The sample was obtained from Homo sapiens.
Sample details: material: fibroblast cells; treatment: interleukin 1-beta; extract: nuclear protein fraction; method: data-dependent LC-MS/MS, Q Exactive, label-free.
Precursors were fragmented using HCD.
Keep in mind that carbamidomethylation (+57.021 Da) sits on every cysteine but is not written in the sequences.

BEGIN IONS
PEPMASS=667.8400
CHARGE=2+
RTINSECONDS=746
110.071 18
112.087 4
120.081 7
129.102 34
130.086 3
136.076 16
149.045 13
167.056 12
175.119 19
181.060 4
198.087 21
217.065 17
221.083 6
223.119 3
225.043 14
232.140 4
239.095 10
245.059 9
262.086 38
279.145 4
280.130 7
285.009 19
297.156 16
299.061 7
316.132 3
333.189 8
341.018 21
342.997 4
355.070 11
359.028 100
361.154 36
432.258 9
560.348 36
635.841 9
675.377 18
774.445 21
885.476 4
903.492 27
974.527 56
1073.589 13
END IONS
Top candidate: M[Oxidation]NVAEVDKVTGR (high)
Modified residues: oxidation on M1
Molecular formula: C54H95N17O20S
Calculated monoisotopic mass: 1333.6660 Da
Error: -0.4 ppm
Matched intensity: 51%
Cleavages seen: 10 of 11
Species: Homo sapiens
Measured neutral mass: 1333.665 Da
Order not shown by the fragments: M1-N2
Peak labels: 974.527 is y9 | 262.086 is b2 | 560.348 is y5 | 361.154 is b3 | 903.492 is y8 | 198.087 is b2-64 | 774.445 is y7 | 175.119 is y1 | 675.377 is y6 | 297.156 is b3-64 | 1073.589 is y10 | 432.258 is y4 | 245.059 is b2-17 | 635.841 is parent-64^2 | 333.189 is y3 | 232.140 is y2 | 885.476 is y8-18 | 112.087 is imm(R-17)